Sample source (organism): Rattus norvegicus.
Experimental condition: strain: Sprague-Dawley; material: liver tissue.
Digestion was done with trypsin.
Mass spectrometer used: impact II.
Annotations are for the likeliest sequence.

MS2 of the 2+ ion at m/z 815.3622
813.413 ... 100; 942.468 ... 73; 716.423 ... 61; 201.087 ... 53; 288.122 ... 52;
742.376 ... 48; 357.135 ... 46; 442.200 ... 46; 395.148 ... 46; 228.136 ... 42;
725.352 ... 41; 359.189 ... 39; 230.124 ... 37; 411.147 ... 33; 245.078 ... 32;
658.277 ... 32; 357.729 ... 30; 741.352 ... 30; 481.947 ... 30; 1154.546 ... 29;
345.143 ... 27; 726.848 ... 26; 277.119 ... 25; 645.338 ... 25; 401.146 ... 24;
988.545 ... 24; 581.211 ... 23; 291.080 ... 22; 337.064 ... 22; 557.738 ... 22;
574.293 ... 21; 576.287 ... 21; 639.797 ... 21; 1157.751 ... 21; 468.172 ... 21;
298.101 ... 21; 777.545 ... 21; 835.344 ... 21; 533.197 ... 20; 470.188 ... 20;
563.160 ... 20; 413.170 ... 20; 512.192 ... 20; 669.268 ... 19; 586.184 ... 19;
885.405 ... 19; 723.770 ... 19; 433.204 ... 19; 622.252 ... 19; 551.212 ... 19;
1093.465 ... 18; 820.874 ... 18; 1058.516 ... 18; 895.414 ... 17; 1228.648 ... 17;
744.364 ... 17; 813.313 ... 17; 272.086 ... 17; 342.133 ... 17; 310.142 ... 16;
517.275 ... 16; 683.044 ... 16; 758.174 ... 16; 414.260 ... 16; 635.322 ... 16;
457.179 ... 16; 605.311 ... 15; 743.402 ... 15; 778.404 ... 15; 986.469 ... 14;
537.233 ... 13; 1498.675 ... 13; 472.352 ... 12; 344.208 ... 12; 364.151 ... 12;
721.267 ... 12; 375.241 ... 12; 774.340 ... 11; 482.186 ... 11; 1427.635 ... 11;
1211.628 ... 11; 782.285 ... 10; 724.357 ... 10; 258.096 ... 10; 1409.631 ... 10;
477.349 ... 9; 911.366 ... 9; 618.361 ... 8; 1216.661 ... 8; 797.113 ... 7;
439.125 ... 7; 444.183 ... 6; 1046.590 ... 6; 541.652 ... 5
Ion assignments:
y5	517.275
y6	574.293
y7	645.338
y8	742.376
y9	813.413
y10	942.468
y12	1154.546
y15	1427.635
y16	1498.675
y8-NH3	725.352
y15-H2O	1409.631
b4-H2O	401.146
Interpretation: MAESGPDEAPAGEAAAR (high, 99%)
Molecular formula: C65H104N20O27S; Precursor error: -0.1 ppm; Intensity explained: 20%; Bond coverage: 9 of 16; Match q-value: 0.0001; Protein's organism: Rattus norvegicus; Order taken from the database: E3-G5, P6-D7, E13-R17